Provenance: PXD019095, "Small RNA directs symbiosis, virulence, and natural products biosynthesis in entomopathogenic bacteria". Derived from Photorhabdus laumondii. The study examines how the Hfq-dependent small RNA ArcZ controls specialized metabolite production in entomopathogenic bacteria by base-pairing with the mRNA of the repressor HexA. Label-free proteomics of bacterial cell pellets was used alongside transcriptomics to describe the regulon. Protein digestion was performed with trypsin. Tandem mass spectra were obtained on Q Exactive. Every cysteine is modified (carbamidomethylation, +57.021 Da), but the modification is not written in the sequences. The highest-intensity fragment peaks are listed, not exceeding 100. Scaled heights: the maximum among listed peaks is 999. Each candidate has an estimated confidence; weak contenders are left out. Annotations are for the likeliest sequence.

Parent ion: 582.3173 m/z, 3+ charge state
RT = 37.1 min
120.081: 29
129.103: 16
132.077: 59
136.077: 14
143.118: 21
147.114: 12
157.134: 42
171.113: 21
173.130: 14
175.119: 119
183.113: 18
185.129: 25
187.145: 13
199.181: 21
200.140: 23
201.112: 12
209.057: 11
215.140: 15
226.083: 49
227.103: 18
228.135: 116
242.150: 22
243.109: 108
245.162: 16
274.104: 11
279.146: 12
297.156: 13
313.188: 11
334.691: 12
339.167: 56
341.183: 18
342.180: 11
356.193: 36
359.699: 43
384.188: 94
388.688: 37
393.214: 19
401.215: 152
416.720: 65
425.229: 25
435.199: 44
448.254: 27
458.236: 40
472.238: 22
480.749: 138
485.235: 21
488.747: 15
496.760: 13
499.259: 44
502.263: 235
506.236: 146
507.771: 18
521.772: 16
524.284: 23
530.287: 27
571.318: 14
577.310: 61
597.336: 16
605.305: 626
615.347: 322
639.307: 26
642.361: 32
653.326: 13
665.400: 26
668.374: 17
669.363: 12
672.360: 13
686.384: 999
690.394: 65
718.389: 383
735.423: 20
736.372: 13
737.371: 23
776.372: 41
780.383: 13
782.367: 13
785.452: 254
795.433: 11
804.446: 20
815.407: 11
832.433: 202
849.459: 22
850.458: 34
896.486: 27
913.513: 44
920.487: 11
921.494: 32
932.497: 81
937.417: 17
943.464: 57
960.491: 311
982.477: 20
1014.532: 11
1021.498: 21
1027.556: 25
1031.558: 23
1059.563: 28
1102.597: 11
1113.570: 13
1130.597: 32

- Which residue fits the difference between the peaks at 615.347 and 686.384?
  gap=71.037; residue=alanine (A); residue mass=71.037

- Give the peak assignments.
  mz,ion
175.119,y1 +R
401.215,y3 +PE
201.112,y3 2+
502.263,y4 +T
615.347,y5 +I
686.384,y6 +A
785.452,y7 +V
913.513,y8 +Q
1027.556,y9 +N
435.199,b3 +RYD
506.236,b4 +A
605.305,b5 +V
718.389,b6 +L
359.699,b6 2+
832.433,b7 +N
416.720,b7 2+
960.491,b8 +Q
480.749,b8 2+
1059.563,b9 +V
530.287,b9 2+
1130.597,b10 +A
384.188,y3-NH3
485.235,y4-NH3
597.336,y5-H2O
668.374,y6-H2O
669.363,y6-NH3
334.691,y6-H2O 2+
896.486,y8-NH3
448.254,y8-H2O 2+
815.407,b7-NH3
943.464,b8-NH3
472.238,b8-NH3 2+
521.772,b9-NH3 2+
1113.570,b10-NH3
577.310,a5
690.394,a6
804.446,a7
932.497,a8
1031.558,a9
1102.597,a10
143.118,int. AV-CO
157.134,int. AI-CO
171.113,int. AV
185.129,int. AI
187.145,int. IT-CO
200.140,int. LN-CO
215.140,int. IT
227.103,int. PE
228.135,int. LN
243.109,int. NQ
342.180,int. NQV
356.193,int. LNQ
136.077,immonium Y

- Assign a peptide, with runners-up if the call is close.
  RYDAVLNQVAITPER
Probability: 0.99

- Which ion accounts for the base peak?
  That's y6 at m/z 686.384, in other words the last 6 residues (AITPER), charge 1+.

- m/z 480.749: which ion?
  The ion observed at m/z 480.749 is b8 2+. It represents the first 8 residues (RYDAVLNQ), charge 2+.

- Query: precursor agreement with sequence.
  The calculated value is m/z 582.3162, and the resulting error is +1.9 ppm.

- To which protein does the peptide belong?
  Transporter substrate-binding domain-containing protein (GPY51_10260, A0A6L9JN91), residues 93 to 107.